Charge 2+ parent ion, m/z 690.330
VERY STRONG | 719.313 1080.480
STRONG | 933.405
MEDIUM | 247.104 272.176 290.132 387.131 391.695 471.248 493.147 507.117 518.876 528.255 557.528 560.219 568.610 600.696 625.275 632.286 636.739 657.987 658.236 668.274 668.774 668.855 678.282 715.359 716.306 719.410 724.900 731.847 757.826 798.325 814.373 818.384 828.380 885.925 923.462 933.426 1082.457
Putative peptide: LWFDVPC[Carbamidomethyl]EWK
ID confidence: 90%
Other candidates: n/a
Elemental formula: C67H90N14O16S
Matched intensity: 45%
Bonds covered: 4 of 9
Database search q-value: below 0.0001
Measured neutral mass: 1378.645 Da
Assignments: [(272.176, "a2"), (387.131, "int(PC[Carbamidomethyl]E)"), (625.275, "y9-NH3^2"), (719.313, "y5"), (818.384, "y6"), (933.405, "y7"), (1080.480, "y8")]

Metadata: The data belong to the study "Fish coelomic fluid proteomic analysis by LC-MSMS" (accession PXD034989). For digestion, trypsin was used. The experiment used timsTOF Pro as its mass spectrometer.